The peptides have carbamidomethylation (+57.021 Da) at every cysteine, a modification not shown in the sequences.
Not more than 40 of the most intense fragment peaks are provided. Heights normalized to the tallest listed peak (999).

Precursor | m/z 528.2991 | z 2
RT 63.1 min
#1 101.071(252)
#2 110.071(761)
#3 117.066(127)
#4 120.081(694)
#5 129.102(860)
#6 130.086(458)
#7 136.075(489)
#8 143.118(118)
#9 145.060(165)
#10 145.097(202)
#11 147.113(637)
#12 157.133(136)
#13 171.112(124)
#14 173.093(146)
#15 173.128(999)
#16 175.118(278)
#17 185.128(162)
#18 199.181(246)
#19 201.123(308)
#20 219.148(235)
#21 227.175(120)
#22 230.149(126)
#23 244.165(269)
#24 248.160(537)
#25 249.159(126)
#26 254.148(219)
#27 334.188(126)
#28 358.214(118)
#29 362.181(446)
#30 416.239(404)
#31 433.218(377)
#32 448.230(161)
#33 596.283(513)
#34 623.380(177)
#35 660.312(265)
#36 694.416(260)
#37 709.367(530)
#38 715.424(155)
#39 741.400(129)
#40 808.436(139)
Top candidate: [-17.0265]-QLHAYLVTK
Certainty: 99%
Modified residues: cyclisation to pyroglutamate on the N-terminus
Chemical formula: C50H78N12O13
Precursor mass error: +2.4 ppm
Explained intensity: 67%
Backbone bonds with an ion: 7 of 8
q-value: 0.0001
Source protein: Nucleolar protein 56 (AXG93_2415s1090, A0A176VUP9)
Residues: 327-335
Precursor neutral mass: 1054.584 Da
Residues whose order the peaks leave open: Q1-L2
Fragment assignments: 173.13 [int VT-CO], 129.10 [y1-H2O], 110.07 [imm H], 147.11 [y1], 248.16 [y2], 709.37 [b6], 596.28 [b5], 136.08 [imm Y], 130.09 [y1-NH3], 362.18 [b3], 416.24 [y7++], 433.22 [b4], 201.12 [int VT], 694.42 [y6], 101.07 [imm Q], 623.38 [y5], 808.44 [b7], 230.15 [y2-H2O], 334.19 [a3]

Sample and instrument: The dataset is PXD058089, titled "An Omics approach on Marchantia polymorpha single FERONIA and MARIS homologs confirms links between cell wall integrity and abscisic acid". The sample derives from Marchantia polymorpha. Experimental condition: run type: fraction series; material: thallus with rhizoids; pooled conditions: Tak-1, Tak-2, Mpfer-1, Mpmri-1; extract: strong cation exchange fractionation; fraction: SCX fraction 8. Digestion of the proteins employed trypsin. The peptide ions were fragmented by HCD; the mass spectrometer was Q Exactive Plus.